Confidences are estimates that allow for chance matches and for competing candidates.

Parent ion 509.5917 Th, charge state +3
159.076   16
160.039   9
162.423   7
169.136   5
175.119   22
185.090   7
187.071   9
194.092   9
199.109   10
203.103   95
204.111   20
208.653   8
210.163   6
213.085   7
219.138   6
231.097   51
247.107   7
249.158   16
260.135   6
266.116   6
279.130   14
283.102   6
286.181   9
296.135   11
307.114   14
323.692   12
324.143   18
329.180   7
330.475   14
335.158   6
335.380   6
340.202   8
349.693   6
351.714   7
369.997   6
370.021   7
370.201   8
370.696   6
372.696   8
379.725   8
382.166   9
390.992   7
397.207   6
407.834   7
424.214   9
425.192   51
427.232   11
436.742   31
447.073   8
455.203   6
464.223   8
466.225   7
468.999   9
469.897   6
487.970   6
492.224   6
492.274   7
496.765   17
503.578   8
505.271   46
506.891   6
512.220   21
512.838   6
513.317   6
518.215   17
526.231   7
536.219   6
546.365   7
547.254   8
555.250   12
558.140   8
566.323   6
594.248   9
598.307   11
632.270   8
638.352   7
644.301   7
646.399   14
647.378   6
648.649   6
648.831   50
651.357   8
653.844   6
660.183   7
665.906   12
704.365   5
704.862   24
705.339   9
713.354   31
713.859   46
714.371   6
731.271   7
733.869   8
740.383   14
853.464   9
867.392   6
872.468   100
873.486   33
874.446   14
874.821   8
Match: TETWHPETEIKR (confidence 0.99)
Molecular formula: C67H103N19O22
Theoretical neutral mass: 1525.7525 Da
Mass error: +0.5 ppm
Intensity explained: 47%
Bonds covered: 8 of 11
Neutral mass: 1525.753 Da
Residues the ladder does not order: P6-E7, T8-E9, I10-K11
Annotation: y1 at 175.119, a2 at 203.103, y3++ at 208.653, b2-H2O at 213.085, b2 at 231.097, y2-NH3 at 286.181, y5++ at 323.692, internal TWH at 425.192, y7++ at 436.742, y8-NH3++ at 496.765, parent-H2O+++ at 503.578, y8++ at 505.271, b4 at 518.215, y9++ at 598.307, y5 at 646.399, y10++ at 648.831, y11-H2O++ at 704.365, y11++ at 713.354, y11++ isotope at 713.859, y7 at 872.468

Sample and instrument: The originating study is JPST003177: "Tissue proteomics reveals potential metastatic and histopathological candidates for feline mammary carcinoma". For digestion, trypsin was used.